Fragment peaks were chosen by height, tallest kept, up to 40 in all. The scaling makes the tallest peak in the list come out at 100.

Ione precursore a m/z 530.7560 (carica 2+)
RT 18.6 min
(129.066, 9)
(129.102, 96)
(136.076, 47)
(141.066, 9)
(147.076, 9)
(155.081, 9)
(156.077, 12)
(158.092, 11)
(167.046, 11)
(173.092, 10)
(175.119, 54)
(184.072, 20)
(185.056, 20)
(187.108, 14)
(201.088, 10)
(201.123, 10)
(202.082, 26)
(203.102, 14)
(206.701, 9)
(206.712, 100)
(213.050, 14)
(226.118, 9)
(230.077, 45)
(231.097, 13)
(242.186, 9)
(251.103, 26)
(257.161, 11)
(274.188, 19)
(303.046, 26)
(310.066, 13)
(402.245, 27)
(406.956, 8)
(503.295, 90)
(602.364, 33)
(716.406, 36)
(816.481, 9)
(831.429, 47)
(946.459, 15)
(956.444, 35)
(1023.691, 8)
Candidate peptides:
  NDDNVTQVR (prob. 99%)
Matched intensity: 44%; Precursor neutral mass: 1059.497 Da; Peptide ends: one end was not made by the enzyme; Order not fixed by the main ion series: none
Fragment ions:
158.092 y1-NH3
175.119 y1
201.123 internal VT
202.082 a2
213.050 b2-NH3
230.077 b2
257.161 y2-NH3
274.188 y2
402.245 y3
503.295 y4
602.364 y5
716.406 y6
831.429 y7
946.459 y8

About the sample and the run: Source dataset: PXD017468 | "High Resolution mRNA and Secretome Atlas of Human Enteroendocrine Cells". organism=Homo sapiens. The sample: material: organoid conditioned medium; treatment: forskolin; dose: 10 µM; time: 24 h secretion after 5 days differentiation; extract: 10 kDa filtrate, endogenous peptides. Digest: trypsin. Setup: Q Exactive HF, HCD.